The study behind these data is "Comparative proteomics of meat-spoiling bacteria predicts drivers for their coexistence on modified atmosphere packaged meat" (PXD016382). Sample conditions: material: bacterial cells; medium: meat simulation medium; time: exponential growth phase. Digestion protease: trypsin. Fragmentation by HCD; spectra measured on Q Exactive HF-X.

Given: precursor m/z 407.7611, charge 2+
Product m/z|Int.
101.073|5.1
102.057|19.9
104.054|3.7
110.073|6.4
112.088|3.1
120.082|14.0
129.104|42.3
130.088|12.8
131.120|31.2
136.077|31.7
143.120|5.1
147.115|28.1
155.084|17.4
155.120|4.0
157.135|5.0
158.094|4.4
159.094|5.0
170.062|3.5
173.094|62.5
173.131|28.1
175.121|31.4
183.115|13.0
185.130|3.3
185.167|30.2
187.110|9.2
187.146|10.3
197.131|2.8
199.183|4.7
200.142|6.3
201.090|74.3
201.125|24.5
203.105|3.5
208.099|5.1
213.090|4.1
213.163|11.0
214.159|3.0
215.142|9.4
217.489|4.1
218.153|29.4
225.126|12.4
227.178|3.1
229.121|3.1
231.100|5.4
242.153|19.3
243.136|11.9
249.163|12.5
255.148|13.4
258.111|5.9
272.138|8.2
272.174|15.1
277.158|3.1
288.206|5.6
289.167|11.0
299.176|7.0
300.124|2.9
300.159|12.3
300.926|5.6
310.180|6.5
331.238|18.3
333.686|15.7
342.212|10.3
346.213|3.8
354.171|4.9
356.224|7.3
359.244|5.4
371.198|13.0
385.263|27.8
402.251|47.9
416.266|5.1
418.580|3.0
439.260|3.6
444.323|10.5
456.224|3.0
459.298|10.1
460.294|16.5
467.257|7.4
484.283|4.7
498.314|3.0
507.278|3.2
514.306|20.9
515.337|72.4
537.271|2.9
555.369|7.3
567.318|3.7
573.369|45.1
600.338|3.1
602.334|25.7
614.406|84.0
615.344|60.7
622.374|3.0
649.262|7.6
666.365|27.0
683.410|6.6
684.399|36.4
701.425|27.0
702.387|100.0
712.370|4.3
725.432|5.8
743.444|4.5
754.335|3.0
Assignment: LQEIIAK
Confidence: tentative
Close rivals: IQEIIAK, tentative
These differ only by I and L, which have the same mass.
Assignments for the leading candidate:
* 101.073 = immonium Q
* 102.057 = immonium E
* 129.104 = y1-H2O
* 130.088 = y1-NH3
* 147.115 = y1
* 200.142 = y2-H2O
* 201.125 = y2-NH3
* 214.159 = a2
* 218.153 = y2
* 225.126 = b2-NH3
* 242.153 = b2
* 331.238 = y3
* 342.212 = y6-H2O++
* 354.171 = b3-NH3
* 356.224 = int(EII)
* 371.198 = b3
* 444.323 = y4
* 467.257 = b4-NH3
* 484.283 = b4
* 573.369 = y5
* 684.399 = y6-NH3
* 701.425 = y6
Likely also present: AEVLLNR (2+), giving y1 175.121, b2 201.090, y2 289.167, b3 300.159, y3 402.251, y4 515.337, y5 614.406